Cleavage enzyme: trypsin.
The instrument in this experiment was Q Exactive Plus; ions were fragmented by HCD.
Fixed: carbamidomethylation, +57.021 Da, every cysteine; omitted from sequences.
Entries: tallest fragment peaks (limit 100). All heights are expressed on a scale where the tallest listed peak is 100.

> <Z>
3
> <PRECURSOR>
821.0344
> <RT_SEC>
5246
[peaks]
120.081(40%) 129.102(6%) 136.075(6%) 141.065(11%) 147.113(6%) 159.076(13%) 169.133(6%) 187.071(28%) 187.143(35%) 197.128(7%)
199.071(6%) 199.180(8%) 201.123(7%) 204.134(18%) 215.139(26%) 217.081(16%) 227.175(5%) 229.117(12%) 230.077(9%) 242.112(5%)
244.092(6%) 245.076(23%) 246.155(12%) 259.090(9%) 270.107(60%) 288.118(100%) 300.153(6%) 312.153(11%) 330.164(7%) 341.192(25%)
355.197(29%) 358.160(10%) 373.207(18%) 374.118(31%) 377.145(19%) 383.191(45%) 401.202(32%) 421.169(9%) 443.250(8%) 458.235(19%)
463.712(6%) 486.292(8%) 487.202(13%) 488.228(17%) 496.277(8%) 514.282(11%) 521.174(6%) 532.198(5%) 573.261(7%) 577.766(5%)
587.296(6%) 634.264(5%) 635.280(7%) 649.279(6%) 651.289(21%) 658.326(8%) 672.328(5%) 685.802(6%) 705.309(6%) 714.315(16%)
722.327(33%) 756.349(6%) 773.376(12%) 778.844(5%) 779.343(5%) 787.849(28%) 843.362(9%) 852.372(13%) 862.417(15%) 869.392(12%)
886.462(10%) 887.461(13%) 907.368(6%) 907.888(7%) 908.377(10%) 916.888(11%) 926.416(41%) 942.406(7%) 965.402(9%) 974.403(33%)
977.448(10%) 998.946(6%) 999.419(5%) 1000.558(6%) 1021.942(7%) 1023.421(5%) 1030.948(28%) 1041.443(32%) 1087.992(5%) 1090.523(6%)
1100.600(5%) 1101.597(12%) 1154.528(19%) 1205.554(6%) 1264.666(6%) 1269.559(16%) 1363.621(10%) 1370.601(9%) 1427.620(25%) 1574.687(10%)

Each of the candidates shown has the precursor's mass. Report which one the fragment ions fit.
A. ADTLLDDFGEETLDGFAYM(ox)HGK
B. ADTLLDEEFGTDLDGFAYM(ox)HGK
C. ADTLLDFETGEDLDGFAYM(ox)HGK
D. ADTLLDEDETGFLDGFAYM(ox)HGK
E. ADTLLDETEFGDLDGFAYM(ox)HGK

Final answer: B, ADTLLDEEFGTDLDGFAYM(ox)HGK. Number of matched b and y ions: 19 for A, 28 for B, 23 for C, 20 for D and 22 for E.

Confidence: 99%
Annotated peaks:
m/z 120.081: imm F
m/z 129.102: y1-H2O
m/z 136.075: imm Y
m/z 147.113: y1
m/z 159.076: a2
m/z 187.071: b2
m/z 187.143: TL-CO internal
m/z 197.128: TL-H2O internal
m/z 199.071: DT-H2O internal
m/z 199.180: LL-CO internal
m/z 201.123: LD-CO internal
m/z 204.134: y2
m/z 215.139: TL internal
m/z 217.081: DT internal
m/z 227.175: LL internal
m/z 229.117: LD internal
m/z 245.076: DE internal
m/z 259.090: EE internal
m/z 270.107: b3-H2O
m/z 288.118: b3
m/z 312.153: DTL-H2O internal
m/z 330.164: DTL internal
m/z 341.192: y3
m/z 358.160: LDE internal
m/z 373.207: a4
m/z 374.118: DEE internal
m/z 383.191: b4-H2O
m/z 401.202: b4
m/z 421.169: FGTD internal
m/z 443.250: DTLL internal
m/z 463.712: y8++
m/z 486.292: a5
m/z 487.202: LDEE internal
m/z 488.228: y4
m/z 496.277: b5-H2O
m/z 514.282: b5
m/z 577.766: y10++
m/z 587.296: y5-CH4SO
m/z 634.264: y5-NH3
m/z 635.280: y11++
m/z 651.289: y5
m/z 658.326: y6-CH4SO
m/z 685.802: y12++
m/z 714.315: y13++
m/z 722.327: y6
m/z 778.844: y14-H2O++
m/z 779.343: y14-H2O++ iso1
m/z 787.849: y14++
m/z 843.362: y15-H2O++
m/z 852.372: y15++
m/z 862.417: y8-CH4SO
m/z 869.392: y7
m/z 907.888: y16-H2O++
m/z 908.377: y16-NH3++
m/z 916.888: y16++
m/z 926.416: y8
m/z 942.406: y17-CH4SO++
m/z 965.402: y17-H2O++
m/z 974.403: y17++
m/z 977.448: y9-CH4SO
m/z 998.946: y18-CH4SO++
m/z 1021.942: y18-H2O++
m/z 1030.948: y18++
m/z 1041.443: y9
m/z 1090.523: y10-CH4SO
m/z 1154.528: y10
m/z 1205.554: y11-CH4SO
m/z 1269.559: y11
m/z 1363.621: y13-CH4SO
m/z 1370.601: y12
m/z 1427.620: y13
m/z 1574.687: y14
Probable second peptide in the scan: NDFYTLLTVDPDAR, 2+, precursor 820.40. Ions: b2 230.077, y2 246.155, b3 377.145, y4 458.235, y5 573.261, y6 672.328, y7 773.376, y8 886.462